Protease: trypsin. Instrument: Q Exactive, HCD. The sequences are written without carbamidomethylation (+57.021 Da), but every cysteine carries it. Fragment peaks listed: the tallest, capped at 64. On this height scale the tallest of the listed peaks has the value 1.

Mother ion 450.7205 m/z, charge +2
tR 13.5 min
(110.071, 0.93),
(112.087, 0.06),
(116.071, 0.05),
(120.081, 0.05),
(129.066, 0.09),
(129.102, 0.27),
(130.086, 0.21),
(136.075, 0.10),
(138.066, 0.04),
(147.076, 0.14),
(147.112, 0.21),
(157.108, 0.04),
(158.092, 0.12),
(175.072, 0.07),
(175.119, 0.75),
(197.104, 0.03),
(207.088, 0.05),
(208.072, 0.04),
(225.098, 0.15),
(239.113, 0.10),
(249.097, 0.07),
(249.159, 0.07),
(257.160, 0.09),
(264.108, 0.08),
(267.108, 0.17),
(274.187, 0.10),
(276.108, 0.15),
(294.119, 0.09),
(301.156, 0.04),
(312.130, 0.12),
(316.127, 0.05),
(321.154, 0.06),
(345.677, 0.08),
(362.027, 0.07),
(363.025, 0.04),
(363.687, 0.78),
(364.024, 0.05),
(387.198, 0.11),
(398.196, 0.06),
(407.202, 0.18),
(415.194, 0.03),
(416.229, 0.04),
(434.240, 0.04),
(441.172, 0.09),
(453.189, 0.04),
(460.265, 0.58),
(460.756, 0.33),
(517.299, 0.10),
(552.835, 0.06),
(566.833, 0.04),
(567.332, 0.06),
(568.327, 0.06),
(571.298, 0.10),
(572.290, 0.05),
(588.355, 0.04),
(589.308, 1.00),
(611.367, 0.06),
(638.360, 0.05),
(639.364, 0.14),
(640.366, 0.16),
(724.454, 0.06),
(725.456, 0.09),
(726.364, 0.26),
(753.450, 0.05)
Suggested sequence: SSHEWVR
Match probability: 0.99
PTMs: none
Chemical formula: C39H57N13O12
Mass error: +1.6 ppm
Bond coverage: 6 of 6
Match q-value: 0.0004
Observed mass: 899.426 Da
Cleavage: one end was not made by the enzyme
What each peak is: 175.119: y1 | 274.187: y2 | 460.265: y3 | 589.308: y4 | 726.364: y5 | 363.687: y5(2+) | 407.202: y6(2+) | 175.072: b2 | 312.130: b3 | 441.172: b4 | 157.108: y1-H2O | 158.092: y1-NH3 | 257.160: y2-NH3 | 571.298: y4-H2O | 398.196: y6-H2O(2+) | 294.119: b3-H2O | 147.076: a2 | 197.104: internal-SH-CO | 207.088: internal-SH-H2O | 225.098: internal-SH | 239.113: internal-HE-CO | 249.097: internal-HE-H2O | 267.108: internal-HE | 316.127: internal-EW | 415.194: internal-EWV | 453.189: internal-HEW | 110.071: immonium H | 112.087: immonium R-NH3